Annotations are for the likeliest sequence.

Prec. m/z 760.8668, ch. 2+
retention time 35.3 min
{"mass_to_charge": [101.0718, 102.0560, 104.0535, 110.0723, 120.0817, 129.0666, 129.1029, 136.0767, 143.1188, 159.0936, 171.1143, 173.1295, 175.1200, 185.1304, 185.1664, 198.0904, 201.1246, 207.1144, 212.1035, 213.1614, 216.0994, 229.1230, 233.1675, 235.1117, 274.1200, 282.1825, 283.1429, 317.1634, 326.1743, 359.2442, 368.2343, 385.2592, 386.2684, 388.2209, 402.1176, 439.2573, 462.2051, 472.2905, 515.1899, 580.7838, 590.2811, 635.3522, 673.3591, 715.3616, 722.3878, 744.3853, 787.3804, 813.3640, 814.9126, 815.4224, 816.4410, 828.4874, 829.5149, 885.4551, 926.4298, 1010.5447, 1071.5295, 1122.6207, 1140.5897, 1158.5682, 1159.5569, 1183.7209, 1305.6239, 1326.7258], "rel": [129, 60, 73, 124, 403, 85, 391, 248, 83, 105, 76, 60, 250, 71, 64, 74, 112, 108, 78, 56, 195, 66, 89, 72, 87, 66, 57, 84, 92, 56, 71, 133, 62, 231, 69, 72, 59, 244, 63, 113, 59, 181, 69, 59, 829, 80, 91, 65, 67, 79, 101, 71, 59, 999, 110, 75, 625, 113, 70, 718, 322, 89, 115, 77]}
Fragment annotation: y1 (175.1200), y3 (385.2592), y4 (472.2905), y5 (635.3522), y6 (722.3878), y7 (885.4551), y8 (1071.5295), y9 (1158.5682), y10 (1305.6239), b2 (129.0666), b3 (216.0994), y3-NH3 (368.2343), b3-H2O (198.0904), a2 (101.0718), int(SW) (274.1200), F immonium (120.0817), Y immonium (136.0767), W immonium (159.0936)
Call: GASFSWYSYSPLR, very high
Modifications: none
Theoretical neutral mass: 1519.7096 Da
Backbone bonds with an ion: 10 of 12
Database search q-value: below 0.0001
Taxon: Acididesulfobacillus acetoxydans
Precursor neutral mass: 1519.719 Da

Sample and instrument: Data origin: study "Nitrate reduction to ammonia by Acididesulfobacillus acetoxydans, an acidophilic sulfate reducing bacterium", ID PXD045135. Species of origin: Acididesulfobacillus acetoxydans. Acididesulfobacillus acetoxydans, an acidophilic sulfate reducer, was grown with nitrate or sulfate as electron acceptor to find enzymes of dissimilatory nitrate reduction to ammonium. Comparative proteomics of four biological replicates per condition was performed. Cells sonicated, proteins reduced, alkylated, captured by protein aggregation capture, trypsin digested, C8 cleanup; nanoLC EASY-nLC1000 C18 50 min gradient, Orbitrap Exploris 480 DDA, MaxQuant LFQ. Sample conditions: strain: DSM 29876; material: cells; medium: anoxic basal medium with glycerol and yeast extract; time: mid-exponential phase; treatment: nitrate as electron acceptor (20 mM nitrate). Proteins were digested with trypsin. The peptide ions were fragmented by HCD; the mass spectrometer was Orbitrap Exploris 480.